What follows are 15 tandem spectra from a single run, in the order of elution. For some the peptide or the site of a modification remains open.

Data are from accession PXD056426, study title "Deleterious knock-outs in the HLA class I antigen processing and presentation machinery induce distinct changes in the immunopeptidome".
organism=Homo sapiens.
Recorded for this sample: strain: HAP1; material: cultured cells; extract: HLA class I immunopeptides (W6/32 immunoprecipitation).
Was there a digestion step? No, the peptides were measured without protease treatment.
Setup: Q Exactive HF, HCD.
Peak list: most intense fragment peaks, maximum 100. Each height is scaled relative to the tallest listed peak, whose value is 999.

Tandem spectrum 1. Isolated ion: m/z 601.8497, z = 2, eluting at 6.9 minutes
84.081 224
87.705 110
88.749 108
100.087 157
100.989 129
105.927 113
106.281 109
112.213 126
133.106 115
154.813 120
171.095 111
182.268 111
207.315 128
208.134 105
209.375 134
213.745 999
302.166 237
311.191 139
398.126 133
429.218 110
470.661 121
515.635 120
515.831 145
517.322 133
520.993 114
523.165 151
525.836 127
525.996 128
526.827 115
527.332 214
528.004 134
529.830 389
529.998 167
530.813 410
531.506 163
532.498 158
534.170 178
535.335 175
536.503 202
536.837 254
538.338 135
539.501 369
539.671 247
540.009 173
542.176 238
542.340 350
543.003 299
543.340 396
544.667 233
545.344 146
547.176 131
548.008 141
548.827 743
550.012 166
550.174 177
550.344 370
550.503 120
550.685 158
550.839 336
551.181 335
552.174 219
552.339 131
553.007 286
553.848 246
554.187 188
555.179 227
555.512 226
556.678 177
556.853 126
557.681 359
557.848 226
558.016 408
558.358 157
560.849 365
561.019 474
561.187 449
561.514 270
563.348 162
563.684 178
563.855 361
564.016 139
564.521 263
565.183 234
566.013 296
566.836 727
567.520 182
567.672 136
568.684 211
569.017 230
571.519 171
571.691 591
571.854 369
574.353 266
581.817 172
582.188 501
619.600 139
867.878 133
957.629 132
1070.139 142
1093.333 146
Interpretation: no peptide assigned

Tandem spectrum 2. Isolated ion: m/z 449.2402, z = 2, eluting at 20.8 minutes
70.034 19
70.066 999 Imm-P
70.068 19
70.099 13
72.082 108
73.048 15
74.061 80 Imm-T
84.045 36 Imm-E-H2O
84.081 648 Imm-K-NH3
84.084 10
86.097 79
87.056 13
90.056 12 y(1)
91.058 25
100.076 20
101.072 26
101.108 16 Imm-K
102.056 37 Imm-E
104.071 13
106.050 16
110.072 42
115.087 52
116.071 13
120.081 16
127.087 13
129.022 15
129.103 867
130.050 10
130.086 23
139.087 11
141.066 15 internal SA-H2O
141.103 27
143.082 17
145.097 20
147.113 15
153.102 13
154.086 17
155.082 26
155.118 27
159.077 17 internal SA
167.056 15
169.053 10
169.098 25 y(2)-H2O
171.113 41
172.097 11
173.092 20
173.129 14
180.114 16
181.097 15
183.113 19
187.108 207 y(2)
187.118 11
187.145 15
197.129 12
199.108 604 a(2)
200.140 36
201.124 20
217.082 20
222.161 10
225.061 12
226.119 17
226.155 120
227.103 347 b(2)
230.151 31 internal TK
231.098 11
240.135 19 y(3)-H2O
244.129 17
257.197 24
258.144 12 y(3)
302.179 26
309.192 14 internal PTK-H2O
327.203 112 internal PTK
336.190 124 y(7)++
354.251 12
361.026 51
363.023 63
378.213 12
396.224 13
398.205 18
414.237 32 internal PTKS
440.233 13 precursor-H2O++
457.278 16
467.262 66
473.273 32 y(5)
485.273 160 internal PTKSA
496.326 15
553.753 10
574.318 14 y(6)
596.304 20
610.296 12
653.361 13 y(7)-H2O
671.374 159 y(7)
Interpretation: PEPTKSAPA (confidence 75%)

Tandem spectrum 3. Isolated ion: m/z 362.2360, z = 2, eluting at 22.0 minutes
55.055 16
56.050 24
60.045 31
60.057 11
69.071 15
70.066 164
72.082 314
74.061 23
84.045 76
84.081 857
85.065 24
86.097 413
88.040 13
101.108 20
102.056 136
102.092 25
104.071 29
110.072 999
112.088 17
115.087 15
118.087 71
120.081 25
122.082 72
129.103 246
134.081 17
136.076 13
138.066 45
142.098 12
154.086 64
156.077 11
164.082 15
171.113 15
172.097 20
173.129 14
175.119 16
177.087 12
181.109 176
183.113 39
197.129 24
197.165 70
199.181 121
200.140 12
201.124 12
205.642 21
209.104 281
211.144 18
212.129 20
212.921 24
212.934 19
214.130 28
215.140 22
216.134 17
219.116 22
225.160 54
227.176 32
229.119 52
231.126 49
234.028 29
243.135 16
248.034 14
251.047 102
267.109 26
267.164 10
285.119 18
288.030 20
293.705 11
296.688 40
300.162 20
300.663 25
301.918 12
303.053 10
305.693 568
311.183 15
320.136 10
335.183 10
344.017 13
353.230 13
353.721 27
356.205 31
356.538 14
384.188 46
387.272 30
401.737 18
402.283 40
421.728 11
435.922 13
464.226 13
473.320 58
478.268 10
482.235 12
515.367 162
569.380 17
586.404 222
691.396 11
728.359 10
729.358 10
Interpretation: no confident match

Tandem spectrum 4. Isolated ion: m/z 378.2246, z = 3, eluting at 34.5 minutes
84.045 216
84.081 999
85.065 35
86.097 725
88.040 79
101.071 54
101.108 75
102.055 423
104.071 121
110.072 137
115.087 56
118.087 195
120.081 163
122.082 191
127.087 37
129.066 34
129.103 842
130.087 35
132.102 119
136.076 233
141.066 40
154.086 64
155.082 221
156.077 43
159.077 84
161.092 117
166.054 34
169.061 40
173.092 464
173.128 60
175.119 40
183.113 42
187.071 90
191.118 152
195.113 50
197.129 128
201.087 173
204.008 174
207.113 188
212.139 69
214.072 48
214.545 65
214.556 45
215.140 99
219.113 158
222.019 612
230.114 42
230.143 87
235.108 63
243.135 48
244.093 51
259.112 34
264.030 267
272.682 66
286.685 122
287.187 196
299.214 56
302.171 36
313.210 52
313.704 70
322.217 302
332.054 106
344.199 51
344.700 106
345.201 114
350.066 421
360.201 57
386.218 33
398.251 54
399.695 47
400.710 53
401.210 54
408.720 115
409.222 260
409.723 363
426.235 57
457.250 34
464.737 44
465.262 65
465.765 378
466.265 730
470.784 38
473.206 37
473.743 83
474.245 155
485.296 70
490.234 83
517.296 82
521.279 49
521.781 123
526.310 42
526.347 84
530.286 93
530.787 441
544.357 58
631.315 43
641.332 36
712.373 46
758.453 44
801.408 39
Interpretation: no confident match

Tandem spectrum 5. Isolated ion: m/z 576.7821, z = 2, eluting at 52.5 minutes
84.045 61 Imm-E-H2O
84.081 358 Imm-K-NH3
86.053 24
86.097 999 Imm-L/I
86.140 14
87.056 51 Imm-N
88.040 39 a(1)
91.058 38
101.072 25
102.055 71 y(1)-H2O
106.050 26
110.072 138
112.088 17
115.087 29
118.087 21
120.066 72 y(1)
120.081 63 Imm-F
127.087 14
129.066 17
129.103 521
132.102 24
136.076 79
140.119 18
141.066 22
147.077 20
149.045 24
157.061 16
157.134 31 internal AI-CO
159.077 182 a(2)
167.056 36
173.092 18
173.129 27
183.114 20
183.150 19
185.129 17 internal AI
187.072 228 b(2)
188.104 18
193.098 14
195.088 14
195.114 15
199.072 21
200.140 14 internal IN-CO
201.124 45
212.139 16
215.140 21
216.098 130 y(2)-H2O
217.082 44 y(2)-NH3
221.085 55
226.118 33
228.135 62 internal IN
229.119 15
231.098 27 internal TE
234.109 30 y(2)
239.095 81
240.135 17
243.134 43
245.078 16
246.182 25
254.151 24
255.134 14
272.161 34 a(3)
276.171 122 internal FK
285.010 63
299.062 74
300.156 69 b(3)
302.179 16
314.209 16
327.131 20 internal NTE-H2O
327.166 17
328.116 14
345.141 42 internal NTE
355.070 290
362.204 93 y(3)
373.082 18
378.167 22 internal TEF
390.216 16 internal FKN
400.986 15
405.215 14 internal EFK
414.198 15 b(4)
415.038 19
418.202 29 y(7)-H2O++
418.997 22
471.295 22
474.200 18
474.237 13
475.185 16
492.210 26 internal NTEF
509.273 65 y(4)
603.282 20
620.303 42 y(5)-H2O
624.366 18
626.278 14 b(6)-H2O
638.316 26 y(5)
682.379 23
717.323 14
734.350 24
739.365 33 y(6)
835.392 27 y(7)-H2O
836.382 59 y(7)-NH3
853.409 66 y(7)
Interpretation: DAINTEFKNT (confidence 99%)
Molecular formula: C49H77N13O19
Protein: Vimentin (VIM, P08670)
Order not fixed by the main ion series: D1-A2

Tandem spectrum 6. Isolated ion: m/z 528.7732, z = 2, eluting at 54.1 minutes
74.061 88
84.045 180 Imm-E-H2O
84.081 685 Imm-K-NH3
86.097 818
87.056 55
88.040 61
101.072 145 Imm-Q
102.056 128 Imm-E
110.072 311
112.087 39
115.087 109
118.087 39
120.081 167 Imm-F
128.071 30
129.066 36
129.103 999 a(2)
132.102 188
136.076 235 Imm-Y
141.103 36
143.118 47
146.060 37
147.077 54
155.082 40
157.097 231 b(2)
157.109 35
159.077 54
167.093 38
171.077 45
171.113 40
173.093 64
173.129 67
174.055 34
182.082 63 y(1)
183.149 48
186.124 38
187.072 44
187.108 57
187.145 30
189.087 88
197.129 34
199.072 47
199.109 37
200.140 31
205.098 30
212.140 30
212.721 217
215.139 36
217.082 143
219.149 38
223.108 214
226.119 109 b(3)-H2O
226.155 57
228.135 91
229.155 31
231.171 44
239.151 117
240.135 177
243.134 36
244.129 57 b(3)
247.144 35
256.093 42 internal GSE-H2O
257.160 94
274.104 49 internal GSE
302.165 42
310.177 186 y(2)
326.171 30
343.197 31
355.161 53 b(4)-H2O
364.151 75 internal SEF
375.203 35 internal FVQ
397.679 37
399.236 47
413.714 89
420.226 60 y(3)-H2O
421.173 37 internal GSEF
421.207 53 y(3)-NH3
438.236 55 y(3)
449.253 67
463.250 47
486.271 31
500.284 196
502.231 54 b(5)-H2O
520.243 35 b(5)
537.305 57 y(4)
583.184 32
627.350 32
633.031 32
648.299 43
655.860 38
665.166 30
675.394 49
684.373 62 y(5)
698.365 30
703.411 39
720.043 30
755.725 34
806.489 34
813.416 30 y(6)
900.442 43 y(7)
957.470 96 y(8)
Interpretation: VGSEFVQKY (confidence 99%)
Molecular formula: C49H73N11O15
Protein: 26S proteasome regulatory subunit 6B (PSMC4, P43686)
Order not fixed by the main ion series: none

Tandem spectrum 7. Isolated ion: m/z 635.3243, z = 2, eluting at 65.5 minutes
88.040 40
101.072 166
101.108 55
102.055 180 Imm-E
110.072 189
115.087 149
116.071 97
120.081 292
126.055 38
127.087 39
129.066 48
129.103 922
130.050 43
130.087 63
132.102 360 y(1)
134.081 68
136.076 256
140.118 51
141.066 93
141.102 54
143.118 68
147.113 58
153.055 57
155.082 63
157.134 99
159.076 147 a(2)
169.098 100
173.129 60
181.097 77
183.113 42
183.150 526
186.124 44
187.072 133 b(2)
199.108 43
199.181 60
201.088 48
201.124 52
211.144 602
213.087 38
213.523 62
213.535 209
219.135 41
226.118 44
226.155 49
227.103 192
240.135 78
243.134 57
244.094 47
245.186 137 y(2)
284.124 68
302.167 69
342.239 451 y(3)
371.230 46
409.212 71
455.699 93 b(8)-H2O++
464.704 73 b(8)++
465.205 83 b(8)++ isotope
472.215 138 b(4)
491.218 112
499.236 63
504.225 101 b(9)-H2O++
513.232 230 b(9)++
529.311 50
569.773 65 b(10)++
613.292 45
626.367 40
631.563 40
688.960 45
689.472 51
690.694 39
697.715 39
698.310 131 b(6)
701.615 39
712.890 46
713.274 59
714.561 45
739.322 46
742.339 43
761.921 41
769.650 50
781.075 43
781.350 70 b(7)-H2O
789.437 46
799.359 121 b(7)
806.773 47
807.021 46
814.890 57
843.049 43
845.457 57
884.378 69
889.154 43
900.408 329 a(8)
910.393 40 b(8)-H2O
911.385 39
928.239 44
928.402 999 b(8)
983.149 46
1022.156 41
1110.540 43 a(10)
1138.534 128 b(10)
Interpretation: GEERPETEPLL (confidence 98%)
Molecular formula: C54H88N14O21
Protein: Speckle targeted PIP5K1A-regulated poly(A) polymerase (TUT1, Q9H6E5)
Order not fixed by the main ion series: G1-E2, E3-R4, P5-E6

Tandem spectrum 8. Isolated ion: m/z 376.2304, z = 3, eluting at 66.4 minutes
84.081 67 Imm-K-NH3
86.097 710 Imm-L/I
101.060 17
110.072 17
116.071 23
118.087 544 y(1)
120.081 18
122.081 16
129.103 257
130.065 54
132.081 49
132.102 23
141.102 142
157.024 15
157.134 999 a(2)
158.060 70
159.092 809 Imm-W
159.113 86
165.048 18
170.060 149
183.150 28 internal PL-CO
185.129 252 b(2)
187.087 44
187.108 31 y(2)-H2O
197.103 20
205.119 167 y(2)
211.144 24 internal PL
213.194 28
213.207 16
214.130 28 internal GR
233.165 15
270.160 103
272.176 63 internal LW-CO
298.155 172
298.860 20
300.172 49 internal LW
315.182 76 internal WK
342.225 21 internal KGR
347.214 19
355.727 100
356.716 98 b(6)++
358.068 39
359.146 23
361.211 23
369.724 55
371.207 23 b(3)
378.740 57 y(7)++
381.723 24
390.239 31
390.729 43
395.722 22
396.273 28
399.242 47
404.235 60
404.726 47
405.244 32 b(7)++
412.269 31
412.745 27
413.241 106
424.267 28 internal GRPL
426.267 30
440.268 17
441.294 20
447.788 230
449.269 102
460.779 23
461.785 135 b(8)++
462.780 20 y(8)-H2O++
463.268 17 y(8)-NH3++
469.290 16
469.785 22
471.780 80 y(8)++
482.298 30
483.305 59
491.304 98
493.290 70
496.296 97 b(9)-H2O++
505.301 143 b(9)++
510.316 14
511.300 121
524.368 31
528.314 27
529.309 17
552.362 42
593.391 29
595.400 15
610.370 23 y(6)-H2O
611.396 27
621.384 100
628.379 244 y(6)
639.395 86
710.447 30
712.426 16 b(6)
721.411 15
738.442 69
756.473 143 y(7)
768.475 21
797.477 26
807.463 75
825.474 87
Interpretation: ALWKGRPLSV (confidence 95%)
Molecular formula: C53H87N15O12
Protein: tRNA (uracil-5-)-methyltransferase homolog A (TRMT2A, Q8IZ69)
Order not fixed by the main ion series: A1-L2, G5-R6

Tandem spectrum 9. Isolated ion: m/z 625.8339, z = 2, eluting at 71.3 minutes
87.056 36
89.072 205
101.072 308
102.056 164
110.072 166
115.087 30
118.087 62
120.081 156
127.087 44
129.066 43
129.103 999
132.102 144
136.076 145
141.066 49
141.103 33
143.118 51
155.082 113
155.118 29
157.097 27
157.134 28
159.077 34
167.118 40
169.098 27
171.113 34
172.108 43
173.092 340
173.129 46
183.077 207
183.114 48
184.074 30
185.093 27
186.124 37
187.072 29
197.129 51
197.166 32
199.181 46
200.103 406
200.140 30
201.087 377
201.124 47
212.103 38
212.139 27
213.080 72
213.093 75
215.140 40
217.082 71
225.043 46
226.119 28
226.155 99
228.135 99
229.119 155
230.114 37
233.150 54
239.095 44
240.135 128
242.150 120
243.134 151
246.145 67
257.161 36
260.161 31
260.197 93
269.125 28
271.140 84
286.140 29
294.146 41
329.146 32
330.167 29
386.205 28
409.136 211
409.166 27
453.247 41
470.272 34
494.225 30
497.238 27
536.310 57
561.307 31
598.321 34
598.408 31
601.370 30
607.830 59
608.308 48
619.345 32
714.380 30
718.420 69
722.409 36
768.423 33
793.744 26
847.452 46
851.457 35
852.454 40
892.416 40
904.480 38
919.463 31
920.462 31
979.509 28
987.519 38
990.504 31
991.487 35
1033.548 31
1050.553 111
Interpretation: unknown

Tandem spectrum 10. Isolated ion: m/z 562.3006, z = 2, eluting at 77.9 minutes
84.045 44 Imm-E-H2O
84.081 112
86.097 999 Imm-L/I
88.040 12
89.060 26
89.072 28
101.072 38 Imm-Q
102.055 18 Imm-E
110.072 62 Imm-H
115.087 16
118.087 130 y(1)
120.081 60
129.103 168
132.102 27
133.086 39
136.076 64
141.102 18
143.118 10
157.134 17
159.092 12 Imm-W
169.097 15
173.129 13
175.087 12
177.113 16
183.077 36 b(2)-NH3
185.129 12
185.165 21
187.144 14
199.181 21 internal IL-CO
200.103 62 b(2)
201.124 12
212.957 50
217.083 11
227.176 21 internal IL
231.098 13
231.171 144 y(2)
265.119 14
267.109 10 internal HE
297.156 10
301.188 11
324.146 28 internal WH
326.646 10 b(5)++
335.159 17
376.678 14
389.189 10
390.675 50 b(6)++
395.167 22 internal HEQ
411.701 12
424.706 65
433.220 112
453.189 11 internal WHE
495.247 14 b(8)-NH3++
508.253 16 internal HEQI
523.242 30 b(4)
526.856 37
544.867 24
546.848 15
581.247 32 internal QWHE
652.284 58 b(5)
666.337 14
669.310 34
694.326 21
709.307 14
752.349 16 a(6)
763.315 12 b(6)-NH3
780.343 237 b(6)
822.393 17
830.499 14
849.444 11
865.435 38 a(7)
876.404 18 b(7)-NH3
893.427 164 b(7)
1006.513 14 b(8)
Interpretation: AQWHEQILV (confidence 90%)
Molecular formula: C52H78N14O14
Protein: Arrestin domain-containing protein 1 (ARRDC1, Q8N5I2)
Order not fixed by the main ion series: A1-Q2, W3-H4

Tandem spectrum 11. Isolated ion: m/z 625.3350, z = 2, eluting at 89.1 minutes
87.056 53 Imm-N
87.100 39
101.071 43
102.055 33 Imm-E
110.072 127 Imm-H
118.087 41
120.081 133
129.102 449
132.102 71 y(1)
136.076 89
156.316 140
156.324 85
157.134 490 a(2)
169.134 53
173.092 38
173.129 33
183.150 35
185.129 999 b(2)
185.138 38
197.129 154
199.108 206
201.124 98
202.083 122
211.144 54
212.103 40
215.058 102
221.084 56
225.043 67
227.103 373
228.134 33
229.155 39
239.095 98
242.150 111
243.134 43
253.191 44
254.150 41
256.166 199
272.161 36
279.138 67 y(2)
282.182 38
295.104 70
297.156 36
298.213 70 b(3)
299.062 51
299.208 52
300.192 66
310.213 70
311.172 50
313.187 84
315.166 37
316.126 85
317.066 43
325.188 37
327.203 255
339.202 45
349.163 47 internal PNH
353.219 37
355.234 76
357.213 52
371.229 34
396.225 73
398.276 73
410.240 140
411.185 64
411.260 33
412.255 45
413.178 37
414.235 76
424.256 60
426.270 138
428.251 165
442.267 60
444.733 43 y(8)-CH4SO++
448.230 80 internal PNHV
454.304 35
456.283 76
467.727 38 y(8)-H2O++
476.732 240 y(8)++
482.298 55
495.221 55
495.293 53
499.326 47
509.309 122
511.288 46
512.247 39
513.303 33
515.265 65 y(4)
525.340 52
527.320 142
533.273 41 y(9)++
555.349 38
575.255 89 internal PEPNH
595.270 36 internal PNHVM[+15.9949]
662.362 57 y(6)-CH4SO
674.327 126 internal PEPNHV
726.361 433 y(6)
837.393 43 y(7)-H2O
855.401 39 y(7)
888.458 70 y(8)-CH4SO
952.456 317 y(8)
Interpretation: ALLPEPNHVM[+15.9949]L (confidence 95%)
Molecular formula: C56H92N14O16S
Order not fixed by the main ion series: A1-L2, P6-N7, H8-V9

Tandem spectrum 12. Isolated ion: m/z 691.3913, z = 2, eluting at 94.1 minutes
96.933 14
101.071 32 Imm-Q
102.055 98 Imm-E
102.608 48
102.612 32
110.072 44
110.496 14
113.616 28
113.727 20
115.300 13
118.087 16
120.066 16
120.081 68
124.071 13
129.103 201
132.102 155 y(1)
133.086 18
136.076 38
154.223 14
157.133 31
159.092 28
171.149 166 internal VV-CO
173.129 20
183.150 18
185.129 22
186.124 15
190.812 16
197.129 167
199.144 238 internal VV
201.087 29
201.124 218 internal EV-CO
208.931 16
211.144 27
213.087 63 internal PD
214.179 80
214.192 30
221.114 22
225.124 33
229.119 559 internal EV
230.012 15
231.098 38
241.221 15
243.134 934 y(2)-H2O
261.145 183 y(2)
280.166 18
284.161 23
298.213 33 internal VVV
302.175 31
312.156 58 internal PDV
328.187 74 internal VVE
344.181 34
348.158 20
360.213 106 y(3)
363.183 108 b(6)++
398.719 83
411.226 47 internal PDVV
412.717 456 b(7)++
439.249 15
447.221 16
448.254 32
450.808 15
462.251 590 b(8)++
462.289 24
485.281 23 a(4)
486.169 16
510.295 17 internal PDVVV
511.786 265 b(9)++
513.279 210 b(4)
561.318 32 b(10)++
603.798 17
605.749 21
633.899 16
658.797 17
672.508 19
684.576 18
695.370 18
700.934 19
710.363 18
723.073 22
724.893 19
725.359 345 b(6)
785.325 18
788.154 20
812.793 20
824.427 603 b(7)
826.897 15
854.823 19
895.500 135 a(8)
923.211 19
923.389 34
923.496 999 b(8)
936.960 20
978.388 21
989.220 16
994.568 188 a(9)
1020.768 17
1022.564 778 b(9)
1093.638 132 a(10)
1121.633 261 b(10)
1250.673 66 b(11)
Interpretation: REVQPDVVVVEL (confidence 95%)
Molecular formula: C61H104N16O20
Protein: TraB domain-containing protein (TRABD, Q9H4I3)
Order not fixed by the main ion series: R1-Q4, P5-D6

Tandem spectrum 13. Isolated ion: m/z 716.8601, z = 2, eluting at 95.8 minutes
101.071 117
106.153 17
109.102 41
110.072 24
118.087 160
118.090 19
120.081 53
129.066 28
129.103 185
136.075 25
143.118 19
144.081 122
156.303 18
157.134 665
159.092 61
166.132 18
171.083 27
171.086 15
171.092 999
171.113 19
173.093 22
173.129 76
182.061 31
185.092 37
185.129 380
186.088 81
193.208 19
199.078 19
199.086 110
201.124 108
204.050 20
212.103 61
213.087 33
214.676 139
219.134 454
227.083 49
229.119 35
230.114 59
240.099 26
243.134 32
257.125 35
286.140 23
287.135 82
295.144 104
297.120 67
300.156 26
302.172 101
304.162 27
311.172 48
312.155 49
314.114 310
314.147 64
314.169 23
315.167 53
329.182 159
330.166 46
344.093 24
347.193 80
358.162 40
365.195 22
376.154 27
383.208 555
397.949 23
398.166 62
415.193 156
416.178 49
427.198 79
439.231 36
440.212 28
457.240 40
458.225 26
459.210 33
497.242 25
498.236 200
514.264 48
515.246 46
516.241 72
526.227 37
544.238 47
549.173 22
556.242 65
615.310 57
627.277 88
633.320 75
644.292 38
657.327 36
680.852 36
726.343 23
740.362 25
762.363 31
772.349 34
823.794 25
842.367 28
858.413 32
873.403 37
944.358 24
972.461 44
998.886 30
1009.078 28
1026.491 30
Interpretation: not identified

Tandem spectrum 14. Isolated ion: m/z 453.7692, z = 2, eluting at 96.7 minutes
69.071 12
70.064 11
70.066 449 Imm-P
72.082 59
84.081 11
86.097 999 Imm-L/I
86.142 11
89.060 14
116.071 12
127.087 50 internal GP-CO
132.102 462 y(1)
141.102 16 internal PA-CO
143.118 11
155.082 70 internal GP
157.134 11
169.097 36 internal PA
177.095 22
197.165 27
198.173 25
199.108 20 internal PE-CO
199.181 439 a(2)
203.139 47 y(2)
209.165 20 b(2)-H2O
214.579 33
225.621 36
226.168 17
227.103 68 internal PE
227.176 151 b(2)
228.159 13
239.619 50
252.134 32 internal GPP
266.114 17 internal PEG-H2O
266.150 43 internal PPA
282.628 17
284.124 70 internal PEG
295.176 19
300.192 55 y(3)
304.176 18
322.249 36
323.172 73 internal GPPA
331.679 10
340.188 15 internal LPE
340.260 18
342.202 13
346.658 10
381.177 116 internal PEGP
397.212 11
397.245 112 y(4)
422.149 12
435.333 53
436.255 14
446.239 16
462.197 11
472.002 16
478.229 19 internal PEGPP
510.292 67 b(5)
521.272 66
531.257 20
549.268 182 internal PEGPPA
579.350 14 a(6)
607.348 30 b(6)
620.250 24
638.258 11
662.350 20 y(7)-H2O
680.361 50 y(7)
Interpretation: LLPEGPPAI (confidence 85%)
Molecular formula: C43H71N9O12
Order not fixed by the main ion series: P3-G5

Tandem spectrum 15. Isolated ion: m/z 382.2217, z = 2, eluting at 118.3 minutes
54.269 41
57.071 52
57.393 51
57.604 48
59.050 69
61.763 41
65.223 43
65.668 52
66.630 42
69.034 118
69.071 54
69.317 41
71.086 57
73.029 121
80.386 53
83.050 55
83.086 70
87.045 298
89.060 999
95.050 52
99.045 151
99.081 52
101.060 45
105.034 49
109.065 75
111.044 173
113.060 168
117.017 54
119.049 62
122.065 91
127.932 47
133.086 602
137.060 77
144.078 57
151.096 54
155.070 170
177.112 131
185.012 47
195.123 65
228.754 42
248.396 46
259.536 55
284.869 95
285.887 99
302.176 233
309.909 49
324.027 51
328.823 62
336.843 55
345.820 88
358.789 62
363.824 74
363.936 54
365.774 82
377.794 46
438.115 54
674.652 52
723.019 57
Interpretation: unknown